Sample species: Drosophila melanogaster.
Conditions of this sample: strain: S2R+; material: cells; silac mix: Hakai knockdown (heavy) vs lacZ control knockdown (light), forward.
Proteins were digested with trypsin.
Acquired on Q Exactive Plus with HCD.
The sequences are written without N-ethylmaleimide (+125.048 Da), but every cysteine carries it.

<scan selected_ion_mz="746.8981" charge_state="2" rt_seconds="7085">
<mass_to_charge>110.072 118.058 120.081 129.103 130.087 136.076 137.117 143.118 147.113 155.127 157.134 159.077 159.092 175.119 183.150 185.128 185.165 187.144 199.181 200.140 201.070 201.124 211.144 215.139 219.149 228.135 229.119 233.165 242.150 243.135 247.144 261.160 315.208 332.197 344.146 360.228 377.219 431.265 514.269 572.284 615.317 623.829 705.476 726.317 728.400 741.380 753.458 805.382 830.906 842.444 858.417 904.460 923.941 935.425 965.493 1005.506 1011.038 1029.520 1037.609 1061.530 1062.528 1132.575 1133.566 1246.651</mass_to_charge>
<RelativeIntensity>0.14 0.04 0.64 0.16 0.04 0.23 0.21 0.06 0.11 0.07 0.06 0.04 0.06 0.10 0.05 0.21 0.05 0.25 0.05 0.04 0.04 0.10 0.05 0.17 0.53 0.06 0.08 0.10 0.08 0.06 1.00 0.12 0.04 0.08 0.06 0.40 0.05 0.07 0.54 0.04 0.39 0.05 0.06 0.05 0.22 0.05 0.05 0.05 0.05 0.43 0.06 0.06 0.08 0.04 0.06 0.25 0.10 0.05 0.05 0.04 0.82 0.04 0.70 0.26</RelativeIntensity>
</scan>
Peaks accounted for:
* 120.081 = F immonium
* 136.076 = Y immonium
* 185.128 = y1
* 187.144 = internal LT-CO
* 200.140 = internal NL-CO
* 215.139 = internal LT
* 219.149 = a2
* 228.135 = internal NL
* 233.165 = internal FL-CO
* 242.150 = internal LAG
* 247.144 = b2
* 261.160 = internal FL
* 332.197 = internal FLA
* 360.228 = b3
* 431.265 = b4
* 514.269 = y4
* 615.317 = y5
* 623.829 = y11^2
* 728.400 = y6
* 842.444 = y7
* 1005.506 = y8
* 1062.528 = y9
* 1133.566 = y10
* 1246.651 = y11
Peptide candidates: {"VFLAGYNLTPTMR[+10.0083]": 0.99}
Calculated mass: 1491.7783 Da
Intensity explained: 74%
Bond coverage: 9 of 12
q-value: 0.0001
Species: Drosophila melanogaster
Observed mass: 1491.782 Da
Order not shown by the fragments: V1-F2, P10-M12